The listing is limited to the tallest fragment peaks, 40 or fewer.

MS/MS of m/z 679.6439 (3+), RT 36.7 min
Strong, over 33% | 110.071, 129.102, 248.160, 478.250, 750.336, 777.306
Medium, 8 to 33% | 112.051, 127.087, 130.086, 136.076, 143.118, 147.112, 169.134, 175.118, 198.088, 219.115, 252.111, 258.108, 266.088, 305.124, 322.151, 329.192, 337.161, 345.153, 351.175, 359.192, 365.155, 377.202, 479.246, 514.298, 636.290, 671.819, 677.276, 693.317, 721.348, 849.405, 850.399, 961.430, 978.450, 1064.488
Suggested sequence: M[Oxidation]VGESQEPVGSAVGGGSSGSNK (0.90)
Mods: oxidation on M1 | Precursor error: -0.9 ppm | Matched intensity: 38% | Cleavages seen: 7 of 21 | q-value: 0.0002 | From protein: Uncharacterized protein (D9Q98_010421, A0A9D4YYZ8) | Species: Chlorella vulgaris | Observed mass: 2035.910 Da | Residues whose order the peaks leave open: M1-E7, P8-V9, G10-A12, G16-N21
Peak assignments:
m/z 147.112: y1
m/z 636.290: y7
m/z 693.317: y8
m/z 750.336: y9
m/z 849.405: y10
m/z 1064.488: y13
m/z 777.306: b7
m/z 129.102: y1-H2O
m/z 130.086: y1-NH3
m/z 219.115: a2

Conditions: This sample is of Chlorella vulgaris origin. Experimental condition: material: whole cells; treatment: spark discharge; extract: pellet; time: directly processed. Digest: trypsin. For these measurements the instrument was Q Exactive and fragmentation was done by HCD.